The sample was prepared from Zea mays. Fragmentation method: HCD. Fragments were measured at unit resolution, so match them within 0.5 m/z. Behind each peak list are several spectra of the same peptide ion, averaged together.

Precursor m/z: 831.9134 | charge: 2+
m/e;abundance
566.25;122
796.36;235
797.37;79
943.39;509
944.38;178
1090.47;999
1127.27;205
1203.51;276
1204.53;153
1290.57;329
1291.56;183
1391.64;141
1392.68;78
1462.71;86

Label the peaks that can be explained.
566.25 (y4) | 796.36 (y6) | 797.37 (y6 13C) | 943.39 (y7) | 944.38 (y7 13C) | 1090.47 (y8) | 1203.51 (y9) | 1204.53 (y9 13C) | 1290.57 (y10) | 1291.56 (y10 13C) | 1391.64 (y11) | 1392.68 (y11 13C) | 1462.71 (y12)

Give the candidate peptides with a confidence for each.
ISATSIFFETMPYR
Match confidence: 99%
Could also be: none in contention

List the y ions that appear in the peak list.
y4, y6, y7, y8, y9, y10, y11 and y12.